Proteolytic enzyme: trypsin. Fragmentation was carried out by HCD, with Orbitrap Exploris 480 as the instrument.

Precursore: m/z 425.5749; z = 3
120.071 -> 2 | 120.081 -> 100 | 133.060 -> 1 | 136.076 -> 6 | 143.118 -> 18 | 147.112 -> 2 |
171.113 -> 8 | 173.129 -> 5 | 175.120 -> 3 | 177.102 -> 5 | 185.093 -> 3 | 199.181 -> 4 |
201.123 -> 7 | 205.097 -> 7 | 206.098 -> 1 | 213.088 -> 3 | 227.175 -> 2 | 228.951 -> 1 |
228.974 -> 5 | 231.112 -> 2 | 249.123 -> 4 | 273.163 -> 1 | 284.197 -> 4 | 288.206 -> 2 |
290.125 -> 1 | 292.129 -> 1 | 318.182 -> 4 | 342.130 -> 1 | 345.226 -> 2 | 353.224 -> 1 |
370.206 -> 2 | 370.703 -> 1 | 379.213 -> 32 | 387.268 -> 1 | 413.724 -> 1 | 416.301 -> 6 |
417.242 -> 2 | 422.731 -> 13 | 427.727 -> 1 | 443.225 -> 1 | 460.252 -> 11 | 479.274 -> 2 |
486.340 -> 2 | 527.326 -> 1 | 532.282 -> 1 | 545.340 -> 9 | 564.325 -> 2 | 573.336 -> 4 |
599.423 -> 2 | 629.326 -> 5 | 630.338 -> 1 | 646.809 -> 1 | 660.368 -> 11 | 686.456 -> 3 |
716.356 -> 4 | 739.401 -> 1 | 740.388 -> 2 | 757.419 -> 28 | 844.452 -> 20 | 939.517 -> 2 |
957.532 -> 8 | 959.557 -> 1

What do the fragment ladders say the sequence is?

The precursor sits at m/z 425.5749 with charge 3+, so the neutral mass is 1273.703 Da.

y series read C-terminus first; origin at water plus a proton (19.018):
y1 147.112: +128.094 = K
y3 416.301: +269.189 = a gap, perhaps L/I + R
y4 545.340: +129.039 = E
y5 660.368: +115.028 = D
y6 757.419: +97.051 = P
y7 844.452: +87.033 = S
y8 957.532: +113.080 = L/I
MH+ exceeds the last y ion by 317.18, corresponding to a gap, not read here

b ladder from the N-terminus, baseline proton = 1.007:
b2 205.097: +204.090 = a gap, perhaps F + G
b3 318.182: +113.085 = L/I

Reading, N- to C-terminus: [204.090 Da]LLSPDE[269.189 Da]K (unresolved stretches are given as masses). Leu and Ile weigh the same, so both are written L.

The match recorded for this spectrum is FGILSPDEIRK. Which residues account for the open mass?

The gap of 204.090 is FG, calculated 204.090.
The gap of 269.189 is IR, calculated 269.185.
Calculated mass 1273.703 Da; observed 1273.703 Da.

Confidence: almost certain
Peak labels: 120.081 -> F immonium | 379.213 -> y6++ | 757.419 -> y6 | 844.452 -> y7 | 143.118 -> internal GI-CO | 422.731 -> y7++ | 660.368 -> y5 | 545.340 -> y4 | 957.532 -> y8 | 171.113 -> internal GI | 201.123 -> internal LS | 205.097 -> b2 | 416.301 -> y3 | 177.102 -> a2 | 173.129 -> internal LS-CO | 199.181 -> internal IL-CO | 318.182 -> b3 | 284.197 -> internal GIL | 213.088 -> internal PD | 185.093 -> internal SP | 479.274 -> y8++ | 227.175 -> internal IL | 370.206 -> y6-H2O++ | 939.517 -> y8-H2O | 740.388 -> y6-NH3 | 147.112 -> y1 | 564.325 -> y10++ | 739.401 -> y6-H2O | 413.724 -> y7-H2O++ | 342.130 -> internal PDE | 370.703 -> y6-NH3++ | 206.098 -> b2 M+1 | 527.326 -> y4-H2O